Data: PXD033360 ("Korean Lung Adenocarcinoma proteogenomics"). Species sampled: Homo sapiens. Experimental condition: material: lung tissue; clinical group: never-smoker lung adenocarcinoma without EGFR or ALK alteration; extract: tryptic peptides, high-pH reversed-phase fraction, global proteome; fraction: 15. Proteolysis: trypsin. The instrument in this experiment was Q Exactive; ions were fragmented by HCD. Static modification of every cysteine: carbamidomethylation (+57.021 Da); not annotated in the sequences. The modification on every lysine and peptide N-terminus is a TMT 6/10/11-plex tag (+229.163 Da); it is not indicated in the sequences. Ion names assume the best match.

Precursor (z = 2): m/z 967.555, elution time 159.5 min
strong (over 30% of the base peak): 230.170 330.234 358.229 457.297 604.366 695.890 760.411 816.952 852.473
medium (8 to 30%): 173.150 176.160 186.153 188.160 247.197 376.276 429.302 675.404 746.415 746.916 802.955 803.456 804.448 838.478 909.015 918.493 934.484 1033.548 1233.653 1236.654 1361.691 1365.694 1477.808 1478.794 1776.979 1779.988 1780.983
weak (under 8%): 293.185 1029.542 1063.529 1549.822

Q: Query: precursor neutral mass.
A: The expression (m/z − 1.00728) × 2 evaluates to 1933.095 Da.

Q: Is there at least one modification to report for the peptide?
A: The answer is no.

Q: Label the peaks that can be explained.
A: 1477.808 is y11, 358.229 is b1, 457.297 is b2, 604.366 is b3, 675.404 is b4, 804.448 is b5, 918.493 is b6, 695.890 is b8^2+, 760.411 is b9^2+, 816.952 is b10^2+, 852.473 is b11^2+, 909.015 is b12^2+, 330.234 is a1, 429.302 is a2, 230.170 is whole tag

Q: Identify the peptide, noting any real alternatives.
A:
  QVFAENKDEIALV (firm)